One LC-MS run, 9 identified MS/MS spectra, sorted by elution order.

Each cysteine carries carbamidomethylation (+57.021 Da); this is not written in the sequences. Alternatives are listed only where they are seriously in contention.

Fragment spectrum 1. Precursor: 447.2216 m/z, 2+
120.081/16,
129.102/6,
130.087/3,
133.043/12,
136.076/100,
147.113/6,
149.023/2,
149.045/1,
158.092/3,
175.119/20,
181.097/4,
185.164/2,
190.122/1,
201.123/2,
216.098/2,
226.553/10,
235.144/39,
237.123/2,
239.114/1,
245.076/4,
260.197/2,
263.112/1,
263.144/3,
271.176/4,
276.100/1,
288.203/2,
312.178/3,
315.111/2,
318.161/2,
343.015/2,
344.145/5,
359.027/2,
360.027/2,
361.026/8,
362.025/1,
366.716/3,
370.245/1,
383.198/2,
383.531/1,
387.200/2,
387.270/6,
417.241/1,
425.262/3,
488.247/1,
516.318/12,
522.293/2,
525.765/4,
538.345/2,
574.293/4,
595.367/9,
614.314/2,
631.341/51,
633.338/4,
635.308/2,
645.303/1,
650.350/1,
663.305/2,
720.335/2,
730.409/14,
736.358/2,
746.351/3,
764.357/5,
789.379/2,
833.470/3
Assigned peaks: {"imm(F)": 120.081, "y_1-H2O": 129.102, "y_1-NH3": 130.087, "y_1": 147.113, "a_2": 216.098, "y_2": 260.197, "y_4": 522.293, "y_5": 650.350}
Sequence: NEQDFLK (prob. 0.90)
Elemental formula: C39H60N10O14 | Precursor error: -0.4 ppm | Protein: Pentulose/hexulose kinase (Ferpe_0137, H9U9U9) | Residues: 149-155

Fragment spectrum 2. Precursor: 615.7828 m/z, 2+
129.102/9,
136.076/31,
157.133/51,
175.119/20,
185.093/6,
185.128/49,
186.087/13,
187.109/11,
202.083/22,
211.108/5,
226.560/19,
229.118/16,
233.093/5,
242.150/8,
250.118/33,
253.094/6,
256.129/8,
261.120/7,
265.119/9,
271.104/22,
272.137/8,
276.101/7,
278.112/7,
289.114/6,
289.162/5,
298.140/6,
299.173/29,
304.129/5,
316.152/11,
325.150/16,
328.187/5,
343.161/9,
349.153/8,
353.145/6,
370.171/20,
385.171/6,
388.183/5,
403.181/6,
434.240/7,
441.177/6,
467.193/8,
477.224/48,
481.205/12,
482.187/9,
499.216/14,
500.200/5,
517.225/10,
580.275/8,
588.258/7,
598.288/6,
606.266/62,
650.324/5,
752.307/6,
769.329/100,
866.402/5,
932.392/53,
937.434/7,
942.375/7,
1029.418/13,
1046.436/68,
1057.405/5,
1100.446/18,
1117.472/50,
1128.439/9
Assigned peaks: {"imm(Y)": 136.076, "a_2": 157.133, "y_1": 175.119, "b_2": 185.128, "int AN": 186.087, "int NY-CO": 250.118, "y_2-NH3": 272.137, "int NY": 278.112, "y_2": 289.162, "b_3": 299.173, "int ANY": 349.153, "y_6²⁺": 385.171, "int NYY": 441.177, "y_4": 477.224, "y_5-H2O": 588.258, "y_5": 606.266, "y_6-NH3": 752.307, "y_6": 769.329, "y_7": 932.392, "y_8-NH3": 1029.418, "y_8": 1046.436, "y_9-NH3": 1100.446, "y_9": 1117.472}
Sequence: IANYYEGMNR (prob. 0.99)
Elemental formula: C53H79N15O17S | Precursor error: +0.9 ppm | Protein: Type II secretory pathway, component PulF (Ferpe_1670, H9UDY5) | Residues: 163-172

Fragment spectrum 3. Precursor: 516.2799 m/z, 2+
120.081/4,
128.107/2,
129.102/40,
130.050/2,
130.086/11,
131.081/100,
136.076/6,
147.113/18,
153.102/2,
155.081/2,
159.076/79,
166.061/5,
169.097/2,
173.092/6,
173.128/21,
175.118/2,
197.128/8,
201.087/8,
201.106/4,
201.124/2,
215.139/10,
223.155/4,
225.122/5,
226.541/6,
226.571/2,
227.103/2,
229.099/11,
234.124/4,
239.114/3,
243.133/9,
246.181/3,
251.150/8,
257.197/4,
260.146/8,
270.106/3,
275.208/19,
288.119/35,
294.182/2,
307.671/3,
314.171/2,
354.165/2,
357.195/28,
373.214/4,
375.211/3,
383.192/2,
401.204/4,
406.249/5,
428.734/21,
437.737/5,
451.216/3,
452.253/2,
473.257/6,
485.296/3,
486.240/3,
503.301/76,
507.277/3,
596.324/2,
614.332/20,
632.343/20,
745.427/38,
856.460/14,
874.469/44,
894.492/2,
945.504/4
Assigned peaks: {"imm(F)": 120.081, "y_1-H2O": 129.102, "y_1-NH3": 130.086, "y_1": 147.113, "b_2": 239.114, "y_2": 294.182, "y_4": 452.253, "precursor-H2O²⁺": 507.277, "y_8": 894.492}
Sequence: HTLIDGTFK (prob. 0.90)
Elemental formula: C47H74N12O14 | Precursor error: +0.5 ppm | Protein: CRISPR-associated protein, Cmr6 family (Ferpe_1532, H9UDK7) | Residues: 78-86

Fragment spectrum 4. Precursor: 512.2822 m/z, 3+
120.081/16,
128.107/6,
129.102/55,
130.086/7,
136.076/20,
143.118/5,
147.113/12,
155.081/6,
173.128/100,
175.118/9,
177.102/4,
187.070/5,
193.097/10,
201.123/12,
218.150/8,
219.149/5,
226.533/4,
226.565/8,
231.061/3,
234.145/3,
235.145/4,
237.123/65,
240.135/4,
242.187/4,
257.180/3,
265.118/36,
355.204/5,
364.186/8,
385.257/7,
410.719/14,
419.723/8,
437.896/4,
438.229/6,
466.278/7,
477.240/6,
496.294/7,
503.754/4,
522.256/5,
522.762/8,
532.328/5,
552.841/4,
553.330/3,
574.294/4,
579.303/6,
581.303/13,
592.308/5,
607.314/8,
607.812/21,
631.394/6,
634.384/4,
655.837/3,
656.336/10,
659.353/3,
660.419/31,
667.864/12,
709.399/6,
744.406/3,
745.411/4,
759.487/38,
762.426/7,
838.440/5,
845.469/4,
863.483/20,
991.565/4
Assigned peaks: {"y_1-H2O": 129.102, "y_1-NH3": 130.086, "y_1": 147.113, "a_2": 173.128, "b_2": 201.123, "y_2": 218.150, "y_9²⁺": 496.294, "y_10²⁺": 552.841, "y_6": 634.384, "b_12²⁺": 659.353, "y_12²⁺": 667.864, "y_7-NH3": 745.411, "y_7": 762.426, "y_8-H2O": 845.469, "y_8": 863.483, "y_9": 991.565}
Sequence: SIDDLKTQTTTLAK (prob. 0.99)
Elemental formula: C65H115N17O25 | Precursor error: -0.2 ppm | Protein: S-layer protein (Ferpe_0956, H9UC23) | Residues: 646-659

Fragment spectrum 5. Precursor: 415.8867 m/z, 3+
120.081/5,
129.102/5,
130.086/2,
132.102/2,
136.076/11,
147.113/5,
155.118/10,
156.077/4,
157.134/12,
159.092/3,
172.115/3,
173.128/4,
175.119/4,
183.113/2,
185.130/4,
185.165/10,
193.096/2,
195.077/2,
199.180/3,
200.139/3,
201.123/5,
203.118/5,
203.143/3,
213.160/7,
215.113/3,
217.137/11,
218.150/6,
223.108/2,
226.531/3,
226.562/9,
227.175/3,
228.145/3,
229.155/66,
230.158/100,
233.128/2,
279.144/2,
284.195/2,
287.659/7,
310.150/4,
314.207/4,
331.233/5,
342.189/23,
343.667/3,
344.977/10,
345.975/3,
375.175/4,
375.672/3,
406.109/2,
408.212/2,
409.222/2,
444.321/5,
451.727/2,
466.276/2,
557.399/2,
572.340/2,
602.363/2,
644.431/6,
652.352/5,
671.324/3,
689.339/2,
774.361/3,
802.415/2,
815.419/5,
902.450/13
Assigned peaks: {"y_1-H2O": 129.102, "y_1-NH3": 130.086, "imm(Y)": 136.076, "y_1": 147.113, "imm(W)": 159.092, "a_2": 203.118, "y_5²⁺": 408.212, "y_6²⁺": 451.727, "y_3": 466.276, "y_4": 652.352, "y_5": 815.419, "y_6": 902.450}
Sequence: VMISYWYRK (prob. 0.90)
Elemental formula: C60H88N14O13S | Precursor error: +0.5 ppm | Protein: Uncharacterized protein (Ferpe_1694, H9UE09) | Residues: 148-156

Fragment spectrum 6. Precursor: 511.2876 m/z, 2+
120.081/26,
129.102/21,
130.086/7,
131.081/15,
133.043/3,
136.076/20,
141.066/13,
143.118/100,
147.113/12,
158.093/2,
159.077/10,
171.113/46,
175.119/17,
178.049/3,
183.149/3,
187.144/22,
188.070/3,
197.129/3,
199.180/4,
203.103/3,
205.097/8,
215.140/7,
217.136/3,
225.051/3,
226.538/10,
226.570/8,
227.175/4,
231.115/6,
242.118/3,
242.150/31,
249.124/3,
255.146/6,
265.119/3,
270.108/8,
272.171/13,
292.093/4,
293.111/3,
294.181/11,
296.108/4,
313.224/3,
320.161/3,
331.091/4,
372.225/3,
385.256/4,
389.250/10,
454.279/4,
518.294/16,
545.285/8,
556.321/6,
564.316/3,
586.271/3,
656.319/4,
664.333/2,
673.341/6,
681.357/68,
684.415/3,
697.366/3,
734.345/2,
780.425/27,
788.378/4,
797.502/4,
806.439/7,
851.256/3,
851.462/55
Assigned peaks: {"imm(Y)": 136.076, "a_2": 143.118, "y_1-NH3": 158.093, "b_2": 171.113, "y_1": 175.119, "int TL-CO": 187.144, "int TL-H2O": 197.129, "int TL": 215.140, "b_3": 242.150, "int YE-CO": 265.119, "int YE": 293.111, "y_3-NH3": 372.225, "y_3": 389.250, "y_4": 518.294, "y_5-NH3": 664.333, "y_5": 681.357, "y_6": 780.425, "y_7": 851.462}
Sequence: GIAVYETLR (prob. 0.99)
Elemental formula: C46H76N12O14 | Precursor error: +0.2 ppm | Protein: Branched-chain amino acid aminotransferase/4-amino-4-deoxychorismate lyase (Ferpe_1077, H9UCD9) | Residues: 14-22

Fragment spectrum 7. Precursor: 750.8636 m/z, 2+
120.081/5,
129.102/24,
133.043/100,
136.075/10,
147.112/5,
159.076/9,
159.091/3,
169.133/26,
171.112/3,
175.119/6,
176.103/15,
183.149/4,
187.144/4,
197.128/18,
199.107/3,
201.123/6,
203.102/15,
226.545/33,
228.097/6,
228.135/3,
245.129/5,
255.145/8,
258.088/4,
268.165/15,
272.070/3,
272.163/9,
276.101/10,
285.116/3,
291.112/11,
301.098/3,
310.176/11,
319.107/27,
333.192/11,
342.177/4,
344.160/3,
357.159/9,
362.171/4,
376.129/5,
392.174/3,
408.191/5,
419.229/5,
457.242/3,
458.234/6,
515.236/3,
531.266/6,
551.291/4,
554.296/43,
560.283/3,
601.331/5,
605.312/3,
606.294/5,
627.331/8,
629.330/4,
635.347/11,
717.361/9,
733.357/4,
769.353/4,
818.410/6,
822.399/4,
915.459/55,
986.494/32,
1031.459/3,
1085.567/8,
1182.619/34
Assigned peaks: {"imm(F)": 120.081, "y_1-H2O": 129.102, "imm(C(cam))": 133.043, "imm(Y)": 136.075, "y_1": 147.112, "b_2": 159.076, "int PVA": 268.165, "a_3": 291.112, "b_3-H2O": 301.098, "y_2": 310.176, "b_3": 319.107, "int PTY-H2O": 344.160, "int CPV": 357.159, "int PTY": 362.171, "int YPF": 408.191, "y_3": 457.242, "y_7²⁺": 458.234, "y_4": 554.296, "int PTYPF": 606.294, "int PVAPTY": 629.330, "y_5": 717.361, "int PTYPFY": 769.353, "y_6": 818.410, "y_7": 915.459, "y_8": 986.494, "y_9": 1085.567, "y_10": 1182.619}
Sequence: TGCPVAPTYPFYK (prob. 0.99)
Elemental formula: C71H101N15O19S | Precursor error: +0.5 ppm | Protein: Pentulose/hexulose kinase (Ferpe_0137, H9U9U9) | Residues: 130-142

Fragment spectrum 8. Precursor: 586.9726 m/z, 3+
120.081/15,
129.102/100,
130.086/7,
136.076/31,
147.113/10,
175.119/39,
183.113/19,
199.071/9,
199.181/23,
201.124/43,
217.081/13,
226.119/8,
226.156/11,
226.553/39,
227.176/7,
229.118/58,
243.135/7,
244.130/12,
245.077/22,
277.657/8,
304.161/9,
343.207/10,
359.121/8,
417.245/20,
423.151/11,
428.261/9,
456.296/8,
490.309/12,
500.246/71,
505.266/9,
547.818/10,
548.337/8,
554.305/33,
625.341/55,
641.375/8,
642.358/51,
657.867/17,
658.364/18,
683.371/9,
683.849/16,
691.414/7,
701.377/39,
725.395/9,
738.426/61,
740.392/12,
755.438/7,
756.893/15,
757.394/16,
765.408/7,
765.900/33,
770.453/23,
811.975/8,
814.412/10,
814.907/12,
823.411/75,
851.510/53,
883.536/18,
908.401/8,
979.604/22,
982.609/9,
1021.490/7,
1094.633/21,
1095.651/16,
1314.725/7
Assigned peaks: {"imm(Y)": 136.076, "y_1": 175.119, "int ES-H2O": 199.071, "int LL-CO": 199.181, "a_2": 201.124, "int ES": 217.081, "int LL": 227.176, "b_2": 229.118, "int LE": 243.135, "int DK": 244.130, "int DE": 245.077, "y_4²⁺": 277.657, "y_2": 304.161, "y_3": 417.245, "int SGYD": 423.151, "y_8²⁺": 490.309, "y_9²⁺": 547.818, "y_4": 554.305, "y_5": 625.341, "y_11²⁺": 657.867, "y_11²⁺ M+1": 658.364, "y_12²⁺": 701.377, "y_6": 738.426, "y_13-H2O²⁺": 756.893, "y_13-NH3²⁺": 757.394, "y_13²⁺": 765.900, "y_14-H2O²⁺": 814.412, "y_14-NH3²⁺": 814.907, "y_14²⁺": 823.411, "y_7": 851.510, "b_8": 908.401, "y_8": 979.604, "b_9": 1021.490, "y_9": 1094.633, "y_11": 1314.725}
Sequence: IDESGYDKLLAHLER (prob. 0.99)
Elemental formula: C77H123N21O26 | Precursor error: +0.7 ppm | Protein: Leucyl aminopeptidase (Aminopeptidase T) (Ferpe_0941, H9UC08) | Residues: 173-187

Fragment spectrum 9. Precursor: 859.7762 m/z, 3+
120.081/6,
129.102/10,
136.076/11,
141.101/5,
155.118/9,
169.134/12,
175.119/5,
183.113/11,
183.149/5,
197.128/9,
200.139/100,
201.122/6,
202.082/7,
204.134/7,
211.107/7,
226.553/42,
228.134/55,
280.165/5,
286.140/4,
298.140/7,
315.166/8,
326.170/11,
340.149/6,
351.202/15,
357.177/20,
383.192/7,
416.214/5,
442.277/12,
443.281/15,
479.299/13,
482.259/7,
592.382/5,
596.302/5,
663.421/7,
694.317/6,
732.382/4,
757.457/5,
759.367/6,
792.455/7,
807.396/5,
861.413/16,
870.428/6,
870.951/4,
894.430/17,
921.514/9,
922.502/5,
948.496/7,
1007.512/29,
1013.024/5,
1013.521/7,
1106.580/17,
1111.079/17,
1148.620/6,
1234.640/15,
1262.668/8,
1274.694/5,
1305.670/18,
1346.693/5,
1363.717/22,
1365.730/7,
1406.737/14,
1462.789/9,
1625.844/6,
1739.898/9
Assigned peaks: {"imm(F)": 120.081, "y_1-H2O": 129.102, "imm(Y)": 136.076, "int PV-CO": 169.134, "int VT-H2O": 183.113, "int PV": 197.128, "a_2": 200.139, "int VT": 201.122, "y_2": 204.134, "b_2-NH3": 211.107, "b_2": 228.134, "int VEG": 286.140, "int VTN": 315.166, "int EPV": 326.170, "b_3-NH3": 340.149, "y_3": 351.202, "b_3": 357.177, "int PVEG": 383.192, "y_4": 479.299, "int PVEGV": 482.259, "y_5": 592.382, "int PVEGVN": 596.302, "y_6": 663.421, "y_7": 792.455, "y_8": 921.514, "y_17²⁺": 948.496, "y_18²⁺": 1013.024, "y_18²⁺ M+1": 1013.521, "y_20²⁺": 1111.079, "y_10": 1148.620, "y_11": 1262.668, "y_12-NH3": 1346.693, "y_12": 1363.717, "y_13": 1462.789, "y_14": 1625.844, "y_15": 1739.898}
Sequence: NIEPVEGVNYVTNNLEEAIKFGK (prob. 0.99)
Elemental formula: C115H181N29O38 | Precursor error: -2.1 ppm | Protein: Phosphoglycerate dehydrogenase-like oxidoreductase (Ferpe_0822, H9UBP5) | Residues: 176-198

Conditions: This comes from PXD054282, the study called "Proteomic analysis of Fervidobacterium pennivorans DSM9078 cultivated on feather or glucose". Derived from Fervidobacterium pennivorans DSM 9078. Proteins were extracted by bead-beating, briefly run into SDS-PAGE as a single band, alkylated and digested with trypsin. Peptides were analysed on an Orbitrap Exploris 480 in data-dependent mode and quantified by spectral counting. Digestion: trypsin. Analysis was carried out on Orbitrap Exploris 480.